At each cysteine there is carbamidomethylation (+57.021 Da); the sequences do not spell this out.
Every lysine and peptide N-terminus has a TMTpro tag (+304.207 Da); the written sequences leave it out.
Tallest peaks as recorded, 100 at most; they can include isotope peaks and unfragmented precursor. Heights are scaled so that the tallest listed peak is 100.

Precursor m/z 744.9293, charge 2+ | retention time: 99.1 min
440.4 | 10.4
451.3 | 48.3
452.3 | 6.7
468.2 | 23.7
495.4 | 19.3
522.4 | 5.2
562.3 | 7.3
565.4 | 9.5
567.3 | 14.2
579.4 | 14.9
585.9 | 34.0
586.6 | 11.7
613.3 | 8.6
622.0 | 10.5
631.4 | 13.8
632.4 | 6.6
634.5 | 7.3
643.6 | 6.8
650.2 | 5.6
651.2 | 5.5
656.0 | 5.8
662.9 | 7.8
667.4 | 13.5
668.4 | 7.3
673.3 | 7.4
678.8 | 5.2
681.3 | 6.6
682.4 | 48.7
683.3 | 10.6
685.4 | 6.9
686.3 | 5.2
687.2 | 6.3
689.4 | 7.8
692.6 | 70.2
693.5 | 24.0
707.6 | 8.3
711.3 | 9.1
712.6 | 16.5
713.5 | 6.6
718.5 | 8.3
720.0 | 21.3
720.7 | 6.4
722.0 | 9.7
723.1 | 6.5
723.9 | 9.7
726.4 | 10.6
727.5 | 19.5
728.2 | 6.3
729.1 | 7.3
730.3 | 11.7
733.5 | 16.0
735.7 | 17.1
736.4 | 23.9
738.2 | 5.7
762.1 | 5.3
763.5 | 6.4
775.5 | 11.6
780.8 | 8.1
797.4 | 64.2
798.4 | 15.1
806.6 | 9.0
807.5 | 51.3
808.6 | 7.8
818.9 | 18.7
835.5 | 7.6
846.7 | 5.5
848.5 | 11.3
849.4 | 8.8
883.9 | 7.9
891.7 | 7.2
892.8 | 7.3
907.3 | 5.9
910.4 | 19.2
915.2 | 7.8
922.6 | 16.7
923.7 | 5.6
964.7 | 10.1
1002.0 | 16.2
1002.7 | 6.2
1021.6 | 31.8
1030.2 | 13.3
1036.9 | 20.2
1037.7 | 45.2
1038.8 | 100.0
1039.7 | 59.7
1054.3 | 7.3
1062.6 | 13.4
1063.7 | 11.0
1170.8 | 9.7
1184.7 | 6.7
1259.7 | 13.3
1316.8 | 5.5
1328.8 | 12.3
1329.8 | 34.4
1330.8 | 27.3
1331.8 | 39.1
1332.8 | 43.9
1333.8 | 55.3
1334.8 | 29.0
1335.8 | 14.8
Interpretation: YVDDIQK
Confidence in the match: 99%
Chemical formula: C55[13C]14H111N11[15N]4O20
Calculated mass: 1487.8481 Da
Species: Homo sapiens
Labelled peaks:
451.3,y1 +K
579.4,y2 +Q
692.6,y3 +I
807.5,y4 +D
922.6,y5 +D
1021.6,y6 +V
468.2,b1 +Y
567.3,b2 +V
682.4,b3 +D
797.4,b4 +D
910.4,b5 +I
562.3,y2-NH3
452.3,y1 iso1
683.3,b3 iso1
693.5,y3 iso1
798.4,b4 iso1
808.6,y4 iso1
923.7,y5 iso1

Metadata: Species sampled: Homo sapiens. Recorded for this sample: strain: HEK293A; material: cells; extract: streptavidin pulldown of biotinylated proteins; multiplexed conditions: Galphaq(Q209L)-TurboID, Galphaq(wild type)-TurboID, TurboID-CaaX control. Cleaved with trypsin. Instrument and fragmentation method: Orbitrap Fusion, CID. Fragments were measured at unit resolution, so match them within 0.5 m/z.